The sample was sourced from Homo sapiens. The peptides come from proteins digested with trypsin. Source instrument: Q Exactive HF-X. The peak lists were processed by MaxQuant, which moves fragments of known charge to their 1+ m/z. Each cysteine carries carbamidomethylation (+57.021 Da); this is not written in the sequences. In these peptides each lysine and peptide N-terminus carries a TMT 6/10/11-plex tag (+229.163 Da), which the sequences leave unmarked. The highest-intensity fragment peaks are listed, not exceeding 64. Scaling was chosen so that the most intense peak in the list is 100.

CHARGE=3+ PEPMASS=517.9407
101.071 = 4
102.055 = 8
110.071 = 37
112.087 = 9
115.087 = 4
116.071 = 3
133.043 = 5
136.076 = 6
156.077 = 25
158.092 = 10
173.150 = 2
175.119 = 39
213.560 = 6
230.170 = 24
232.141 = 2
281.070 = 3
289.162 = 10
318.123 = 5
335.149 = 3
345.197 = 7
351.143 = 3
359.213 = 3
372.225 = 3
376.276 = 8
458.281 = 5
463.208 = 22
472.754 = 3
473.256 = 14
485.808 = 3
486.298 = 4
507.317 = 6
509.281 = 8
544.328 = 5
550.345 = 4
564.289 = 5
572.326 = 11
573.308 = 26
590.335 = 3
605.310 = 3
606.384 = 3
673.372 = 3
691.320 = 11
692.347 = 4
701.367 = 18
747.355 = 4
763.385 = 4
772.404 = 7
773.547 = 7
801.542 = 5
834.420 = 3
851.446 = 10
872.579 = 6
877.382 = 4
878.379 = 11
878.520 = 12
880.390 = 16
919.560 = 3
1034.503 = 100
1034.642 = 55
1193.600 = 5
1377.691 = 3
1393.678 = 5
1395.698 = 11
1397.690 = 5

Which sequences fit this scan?
1. ENVEAAQSYRR | 0.99

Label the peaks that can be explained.
175.12 is y(1) | 230.17 is intact tag | 701.37 is b(4) | 473.26 is b(2) | 572.33 is b(3) | 158.09 is y(1)-NH3 | 851.45 is y(7) | 112.09 is imm R-NH3 | 102.06 is imm E | 772.40 is b(5) | 136.08 is imm Y | 564.29 is y(4)-NH3 | 1193.60 is y(10) | 544.33 is a(3) | 101.07 is imm Q | 692.35 is y(5)-NH3 | 763.39 is y(6)-NH3 | 834.42 is y(7)-NH3 | 1377.69 is b(10) | 673.37 is a(4) | 359.21 is b(1)